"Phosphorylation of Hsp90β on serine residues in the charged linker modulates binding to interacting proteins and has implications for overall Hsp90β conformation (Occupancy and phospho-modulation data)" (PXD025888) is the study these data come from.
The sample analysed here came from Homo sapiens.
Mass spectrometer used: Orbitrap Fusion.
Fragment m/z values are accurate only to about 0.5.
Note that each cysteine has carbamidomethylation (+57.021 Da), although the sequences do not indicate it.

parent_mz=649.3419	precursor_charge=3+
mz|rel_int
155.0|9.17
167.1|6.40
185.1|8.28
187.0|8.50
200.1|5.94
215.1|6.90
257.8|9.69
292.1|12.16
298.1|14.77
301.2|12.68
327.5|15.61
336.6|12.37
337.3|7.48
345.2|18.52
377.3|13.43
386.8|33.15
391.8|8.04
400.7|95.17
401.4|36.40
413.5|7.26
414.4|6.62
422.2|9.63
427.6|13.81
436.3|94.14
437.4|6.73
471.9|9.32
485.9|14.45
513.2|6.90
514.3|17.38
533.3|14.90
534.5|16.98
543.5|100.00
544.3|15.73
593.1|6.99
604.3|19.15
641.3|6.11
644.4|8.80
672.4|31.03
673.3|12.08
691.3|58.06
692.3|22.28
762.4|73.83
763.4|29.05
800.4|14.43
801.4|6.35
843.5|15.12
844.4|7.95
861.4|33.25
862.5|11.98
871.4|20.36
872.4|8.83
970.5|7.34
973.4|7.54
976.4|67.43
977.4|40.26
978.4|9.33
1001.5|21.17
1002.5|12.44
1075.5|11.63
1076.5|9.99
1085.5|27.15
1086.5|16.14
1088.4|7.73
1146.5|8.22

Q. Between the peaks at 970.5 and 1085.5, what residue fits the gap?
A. The gap amounts to 115.0; the matching residue is aspartate (D) at residue mass 115.0.

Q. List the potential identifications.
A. R(+10)PLHSAQAVDVASASNFR(+10) [near certain, 99%]

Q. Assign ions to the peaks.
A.
185.1 y1
257.8 b4++
301.2 b5++
336.6 b6++
377.3 b3
400.7 b7++
436.3 b8++
485.9 b9++
514.3 b4
533.3 y4
534.5 b10-H2O++
543.5 b10++
593.1 b11++
604.3 y5
644.4 a6
672.4 b6
691.3 y6
692.3 y6 isotope
762.4 y7
763.4 y7 isotope
800.4 b7
801.4 b7 isotope
843.5 y8-H2O or a8
861.4 y8
862.5 y8 isotope
871.4 b8
872.4 b8 isotope
970.5 b9
976.4 y9
977.4 y9 isotope
1075.5 y10
1076.5 y10 isotope
1085.5 b10
1086.5 b10 isotope
1146.5 y11

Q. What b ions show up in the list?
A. b3, b4, b5, b6, b7, b8, b9, b10 and b11.

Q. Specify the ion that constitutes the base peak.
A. The peak at m/z 543.5 is the ion b10++, which here means the first 10 residues (RPLHSAQAVD), charge 2+.

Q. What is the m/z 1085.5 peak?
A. It is b10 at m/z 1085.5: the first 10 residues (RPLHSAQAVD), charge 1+.